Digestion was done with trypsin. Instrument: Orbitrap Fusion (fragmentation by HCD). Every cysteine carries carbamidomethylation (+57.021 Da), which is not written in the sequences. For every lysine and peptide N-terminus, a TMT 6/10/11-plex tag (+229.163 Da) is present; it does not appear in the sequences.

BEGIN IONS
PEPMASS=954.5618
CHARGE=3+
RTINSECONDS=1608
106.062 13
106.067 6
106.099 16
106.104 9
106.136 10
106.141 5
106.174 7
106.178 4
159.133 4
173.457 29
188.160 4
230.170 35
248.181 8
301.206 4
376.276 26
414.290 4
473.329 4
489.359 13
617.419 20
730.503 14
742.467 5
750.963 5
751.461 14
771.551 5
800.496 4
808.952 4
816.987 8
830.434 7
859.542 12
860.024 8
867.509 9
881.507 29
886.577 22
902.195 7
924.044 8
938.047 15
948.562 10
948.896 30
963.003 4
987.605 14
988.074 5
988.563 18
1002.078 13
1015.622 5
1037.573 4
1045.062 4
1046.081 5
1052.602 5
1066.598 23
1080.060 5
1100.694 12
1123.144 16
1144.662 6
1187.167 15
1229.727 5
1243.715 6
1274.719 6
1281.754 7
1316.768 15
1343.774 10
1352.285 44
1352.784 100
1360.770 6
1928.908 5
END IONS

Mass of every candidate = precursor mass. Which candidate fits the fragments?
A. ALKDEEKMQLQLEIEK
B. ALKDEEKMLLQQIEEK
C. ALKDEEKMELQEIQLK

The answer is ALKDEEKMELQEIQLK, option C.

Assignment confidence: very high
Ion assignments:
230.170	whole tag
301.206	b1
376.276	y1
414.290	b2
489.359	y2
617.419	y3
730.503	y4
742.467	b7-H2O++
751.461	b7++
771.551	b3
816.987	b8++
859.542	y5
881.507	b9++
886.577	b4
924.044	y11++
938.047	b10++
948.562	precursor-H2O+++
948.896	precursor-NH3+++
987.605	y6
988.563	y12++
1002.078	b11++
1015.622	b5
1037.573	y13-NH3++
1046.081	y13++
1066.598	b12++
1100.694	y7
1123.144	b13++
1144.662	b6
1187.167	b14++
1229.727	y8
1243.715	b15++
1360.770	y9